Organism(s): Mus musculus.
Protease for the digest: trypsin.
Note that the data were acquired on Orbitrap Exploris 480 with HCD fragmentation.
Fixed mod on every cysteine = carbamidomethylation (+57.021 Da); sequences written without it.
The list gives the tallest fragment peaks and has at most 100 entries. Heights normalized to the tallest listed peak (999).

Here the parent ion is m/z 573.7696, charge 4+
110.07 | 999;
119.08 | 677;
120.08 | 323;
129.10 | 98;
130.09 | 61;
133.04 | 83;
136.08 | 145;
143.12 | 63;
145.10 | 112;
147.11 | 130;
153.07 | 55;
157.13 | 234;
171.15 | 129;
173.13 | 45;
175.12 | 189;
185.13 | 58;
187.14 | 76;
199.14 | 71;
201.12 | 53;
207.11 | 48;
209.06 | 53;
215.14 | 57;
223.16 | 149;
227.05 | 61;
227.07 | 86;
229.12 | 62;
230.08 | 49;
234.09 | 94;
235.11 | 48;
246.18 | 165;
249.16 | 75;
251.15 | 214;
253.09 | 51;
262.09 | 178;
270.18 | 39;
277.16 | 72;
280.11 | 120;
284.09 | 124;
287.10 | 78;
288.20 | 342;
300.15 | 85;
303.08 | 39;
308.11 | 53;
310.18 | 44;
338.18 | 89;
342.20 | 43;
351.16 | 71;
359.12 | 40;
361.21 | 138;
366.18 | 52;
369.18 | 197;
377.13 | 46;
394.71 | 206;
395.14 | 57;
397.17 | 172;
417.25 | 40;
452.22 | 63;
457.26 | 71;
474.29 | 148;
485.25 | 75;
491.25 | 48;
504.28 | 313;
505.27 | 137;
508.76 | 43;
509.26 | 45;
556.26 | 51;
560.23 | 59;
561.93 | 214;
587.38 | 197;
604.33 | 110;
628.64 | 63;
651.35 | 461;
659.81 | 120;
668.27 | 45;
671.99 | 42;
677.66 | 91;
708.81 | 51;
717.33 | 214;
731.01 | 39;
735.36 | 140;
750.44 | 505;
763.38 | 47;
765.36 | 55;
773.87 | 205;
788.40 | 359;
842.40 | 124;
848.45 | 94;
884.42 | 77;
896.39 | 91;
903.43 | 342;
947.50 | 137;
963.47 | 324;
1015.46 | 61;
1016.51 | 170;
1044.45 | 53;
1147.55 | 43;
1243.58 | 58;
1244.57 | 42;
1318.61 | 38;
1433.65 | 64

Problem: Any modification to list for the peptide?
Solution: No, none.

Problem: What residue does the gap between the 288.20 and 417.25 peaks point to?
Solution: For a gap of 129.05, the match is glutamate (E), with residue mass 129.04.

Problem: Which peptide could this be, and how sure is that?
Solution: TCFSLHLDGNMLDHFSELR
Probability: 99%

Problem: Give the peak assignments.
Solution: 110.07 (imm(H)); 120.08 (imm(F)); 133.04 (imm(C(cam))); 173.13 (int SL-CO); 175.12 (y1); 201.12 (int SL); 207.11 (int FS-CO); 223.16 (int LH-CO); 229.12 (int LD); 234.09 (a2); 235.11 (int FS); 251.15 (int LH); 253.09 (int DH); 262.09 (b2); 280.11 (int CF-CO); 287.10 (int DGN); 288.20 (y2); 308.11 (int CF); 338.18 (int SLH); 366.18 (int HLD); 377.13 (int CFS-H2O); 394.71 (y6(2+)); 395.14 (int CFS); 417.25 (y3); 452.22 (y7(2+)); 485.25 (int FSLH); 504.28 (y4); 508.76 (y8(2+)); 509.26 (y8(2+) isotope); 561.93 (y14(3+)); 628.64 (y16(3+)); 651.35 (y5); 659.81 (y11(2+)); 677.66 (y17(3+)); 708.81 (y12-NH3(2+)); 717.33 (y12(2+)); 731.01 (y18(3+)); 765.36 (y13-NH3(2+)); 773.87 (y13(2+)); 788.40 (y6); 842.40 (y14(2+)); 903.43 (y7); 1016.51 (y8); 1147.55 (y9); 1243.58 (y10-H2O); 1244.57 (y10-NH3); 1318.61 (y11); 1433.65 (y12)